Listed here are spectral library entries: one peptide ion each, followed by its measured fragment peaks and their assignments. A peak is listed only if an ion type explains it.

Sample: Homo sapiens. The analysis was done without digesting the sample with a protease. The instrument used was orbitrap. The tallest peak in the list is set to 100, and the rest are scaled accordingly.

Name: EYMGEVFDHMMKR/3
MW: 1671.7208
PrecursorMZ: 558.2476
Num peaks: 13
110.071 28 immonium H
112.087 8 immonium R-NH3
120.081 100 immonium F
136.076 51 immonium Y
175.119 31 y1
265.118 15 a2
318.112 8 internal MGE
351.681 6 y5++
434.255 6 y3
565.294 11 y4
702.353 25 y5
817.379 18 y6
964.447 17 y7
Match probability: 0.99

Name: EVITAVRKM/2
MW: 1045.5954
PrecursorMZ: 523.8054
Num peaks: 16
86.097 44 immonium L/I
173.093 3 internal TA
187.145 3 internal IT-CO
201.124 37 a2
211.108 4 b2-H2O
215.140 4 internal IT
229.119 33 b2
342.203 4 b3
353.207 5 y6++
409.750 13 y7++
434.254 4 y3
449.280 3 b8++
533.324 16 y4
604.361 34 y5
705.409 100 y6
818.494 64 y7
Match probability: 0.99

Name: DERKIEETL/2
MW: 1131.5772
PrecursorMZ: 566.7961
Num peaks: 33
84.045 4 immonium E-H2O
84.081 7 immonium K-NH3
86.097 22 immonium L/I
88.040 5 a1
102.056 9 immonium E
132.102 14 y1
213.087 2 internal ET-H2O
215.139 5 y2-H2O
217.082 5 a2
231.098 2 internal ET
233.150 19 y2
241.082 2 internal EE-H2O
243.133 2 internal IE
245.077 2 b2
259.093 5 internal EE
377.199 2 b6-H2O++
401.178 5 b3
441.721 5 b7-H2O++
529.273 7 b4
558.289 2 prec-NH3++
614.363 2 a5
642.359 8 b5
743.403 5 a6
753.388 2 b6-H2O
771.400 19 b6
872.445 20 a7
900.442 41 b7
973.495 18 a8
983.487 24 b8-H2O
999.548 10 y8-H2O
1001.487 36 b8
1017.559 16 y8
1132.582 100 prec
Match probability: 0.99

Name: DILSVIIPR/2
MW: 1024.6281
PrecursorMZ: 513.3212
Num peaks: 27
159.113 3 internal SV-CO
175.119 9 y1
185.165 2 internal VI-CO
187.108 5 internal SV
199.181 4 internal IL-CO
201.123 100 a2
213.160 3 internal VI
227.176 2 internal IL
229.118 33 b2
255.145 18 y2-NH3
272.172 19 y2
282.182 7 internal LSV-H2O
300.192 11 internal LSV
324.192 1 b3-H2O
342.202 3 b3
368.229 4 y3-NH3
385.256 11 y3
411.224 6 b4-H2O
413.275 4 internal ILSV
429.235 1 b4
498.340 37 y4
510.292 1 b5-H2O
597.408 27 y5
666.430 2 y6-H2O
684.440 87 y6
779.514 4 y7-H2O
797.524 51 y7
Match probability: 0.99

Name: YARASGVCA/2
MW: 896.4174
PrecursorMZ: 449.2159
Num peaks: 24
112.087 1 immonium R-NH3
136.076 14 immonium Y
193.064 25 y2
207.113 2 a2
235.108 2 b2
260.106 1 internal GVC
374.182 3 b3-NH3
391.209 6 b3
404.692 1 b8++
445.219 2 b4-NH3
462.245 1 b4
521.283 3 a5
532.252 2 b5-NH3
549.277 3 b5
578.304 14 a6
588.287 1 b6-H2O
589.271 1 b6-NH3
606.299 53 b6
645.314 2 y7-H2O
677.373 100 a7
705.367 26 b7
734.362 2 y8
780.382 14 a8
808.375 6 b8
Match probability: 0.99